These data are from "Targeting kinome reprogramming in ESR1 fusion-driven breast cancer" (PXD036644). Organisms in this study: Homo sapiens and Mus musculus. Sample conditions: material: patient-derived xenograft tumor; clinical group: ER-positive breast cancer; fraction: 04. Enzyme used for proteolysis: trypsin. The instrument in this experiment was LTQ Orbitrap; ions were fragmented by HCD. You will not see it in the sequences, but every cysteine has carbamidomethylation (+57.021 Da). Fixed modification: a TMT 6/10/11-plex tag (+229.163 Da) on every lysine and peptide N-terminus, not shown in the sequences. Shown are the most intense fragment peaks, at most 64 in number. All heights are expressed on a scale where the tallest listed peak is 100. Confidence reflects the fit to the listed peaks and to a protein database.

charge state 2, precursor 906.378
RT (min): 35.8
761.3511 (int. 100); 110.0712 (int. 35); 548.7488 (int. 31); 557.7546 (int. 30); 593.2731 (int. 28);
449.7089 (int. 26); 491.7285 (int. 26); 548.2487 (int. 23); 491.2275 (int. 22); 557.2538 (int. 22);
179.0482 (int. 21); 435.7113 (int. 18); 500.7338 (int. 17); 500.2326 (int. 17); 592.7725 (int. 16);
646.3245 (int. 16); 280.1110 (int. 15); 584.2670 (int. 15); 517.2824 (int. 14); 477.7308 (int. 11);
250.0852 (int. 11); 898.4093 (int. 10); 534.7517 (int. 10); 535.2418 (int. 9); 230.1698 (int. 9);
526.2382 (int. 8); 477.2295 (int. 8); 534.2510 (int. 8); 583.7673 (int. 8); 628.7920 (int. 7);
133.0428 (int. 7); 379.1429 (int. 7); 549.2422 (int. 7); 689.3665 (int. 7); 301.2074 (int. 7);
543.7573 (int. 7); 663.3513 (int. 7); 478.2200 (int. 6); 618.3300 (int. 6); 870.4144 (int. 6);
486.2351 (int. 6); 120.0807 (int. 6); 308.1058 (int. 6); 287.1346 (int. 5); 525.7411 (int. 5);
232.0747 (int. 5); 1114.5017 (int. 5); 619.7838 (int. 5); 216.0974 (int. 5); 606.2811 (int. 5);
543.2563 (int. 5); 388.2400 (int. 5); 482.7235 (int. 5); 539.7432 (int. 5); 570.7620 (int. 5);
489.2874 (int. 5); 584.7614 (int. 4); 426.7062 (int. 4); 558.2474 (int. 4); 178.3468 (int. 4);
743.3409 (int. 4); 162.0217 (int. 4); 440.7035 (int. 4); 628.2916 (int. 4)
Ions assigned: y1 +C = 179.0482 | y2 +A = 250.0852 | b1 +A = 301.2074 | b2 +S = 388.2400 | b3 +E = 517.2824 | b4 +E = 646.3245 | b5 +D = 761.3511 | b6 +H = 898.4093 | b7^2 +T = 500.2326 | b8^2 +N = 557.2538 | b9^2 +A = 592.7725 | b10^2 +A = 628.2916 | y2-18 = 232.0747 | y3-18 = 379.1429 | b5-18 = 743.3409 | b7-18^2 = 491.2275 | b8-18^2 = 548.2487 | b9-18^2 = 583.7673 | b10-17^2 = 619.7838 | a3 = 489.2874 | a4 = 618.3300 | a6 = 870.4144 | TN internal = 216.0974 | CF-28 internal = 280.1110 | TNA internal = 287.1346 | CF internal = 308.1058 | imm H = 110.0712 | imm F = 120.0807 | imm C(cam) = 133.0428 | cleaved tag = 230.1698 | b7-18^2 M+1 = 491.7285 | b7^2 M+1 = 500.7338 | b8-18^2 M+1 = 548.7488 | b8^2 M+1 = 557.7546
Top candidate: ASEEDHTNAACFAC
Confidence: near certain, 99%
Mods: only the fixed ones | Molecular formula: C70[13C]4H111N20[15N]O28S2 | Matched intensity: 68% | Bonds covered: 12 of 13 | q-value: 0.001 | Organism: Homo sapiens | Cleavage: one end was not made by the enzyme